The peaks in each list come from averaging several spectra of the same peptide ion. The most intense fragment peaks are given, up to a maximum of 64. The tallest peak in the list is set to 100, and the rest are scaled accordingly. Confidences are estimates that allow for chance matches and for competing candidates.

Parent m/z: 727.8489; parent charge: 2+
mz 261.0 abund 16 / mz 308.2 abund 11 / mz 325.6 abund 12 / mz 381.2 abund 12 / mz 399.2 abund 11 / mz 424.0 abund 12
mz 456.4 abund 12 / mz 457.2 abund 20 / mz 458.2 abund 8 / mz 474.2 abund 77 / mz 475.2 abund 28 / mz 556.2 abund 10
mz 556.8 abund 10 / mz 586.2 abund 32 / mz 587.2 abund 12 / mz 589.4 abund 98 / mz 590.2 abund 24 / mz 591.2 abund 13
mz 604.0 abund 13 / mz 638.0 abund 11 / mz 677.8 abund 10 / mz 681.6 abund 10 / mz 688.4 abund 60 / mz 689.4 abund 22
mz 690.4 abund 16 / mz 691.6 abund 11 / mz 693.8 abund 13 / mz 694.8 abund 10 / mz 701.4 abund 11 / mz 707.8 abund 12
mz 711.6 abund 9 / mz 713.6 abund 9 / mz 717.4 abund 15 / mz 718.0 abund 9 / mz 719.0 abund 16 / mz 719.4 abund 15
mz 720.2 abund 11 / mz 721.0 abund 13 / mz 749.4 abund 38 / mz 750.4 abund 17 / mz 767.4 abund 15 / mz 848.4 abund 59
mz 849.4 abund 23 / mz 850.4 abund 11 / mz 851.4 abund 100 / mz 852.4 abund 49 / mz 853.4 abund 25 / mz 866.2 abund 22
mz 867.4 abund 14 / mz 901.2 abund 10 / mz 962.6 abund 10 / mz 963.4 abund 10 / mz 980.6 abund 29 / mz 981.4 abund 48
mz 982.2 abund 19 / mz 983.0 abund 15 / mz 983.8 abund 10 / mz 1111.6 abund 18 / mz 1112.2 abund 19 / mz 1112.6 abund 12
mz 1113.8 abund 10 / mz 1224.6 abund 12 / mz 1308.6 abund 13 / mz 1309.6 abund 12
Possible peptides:
1) ETIMEYVDPVMK, probability 99%
Modifications: none
Formula: C64H103N13O21S2
Calculated monoisotopic mass: 1453.6833 Da
Matched intensity: 59%
Bond coverage: 8 of 11
Order not fixed by the main ion series: E1-T2, P9-M11
Fragment matches: {"457.2": "b4-18 or y4-17", "474.2": "y4", "586.2": "b5-18", "587.2": "b5-18 13C", "589.4": "y5", "688.4": "y6", "689.4": "y6 13C", "719.0": "precursor-18^2", "749.4": "b6-18", "750.4": "b6-18 13C", "767.4": "b6", "848.4": "b7-18", "849.4": "b7-18 13C", "851.4": "y7", "852.4": "y7 13C", "963.4": "b8-18 or y8-17", "980.6": "y8", "981.4": "b8", "1111.6": "y9", "1224.6": "y10", "1308.6": "b11", "1309.6": "b11 13C"}

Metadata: Species of origin: Danio rerio. Peptide fragmentation: CID. The fragment scans are low resolution (about ±0.5 m/z).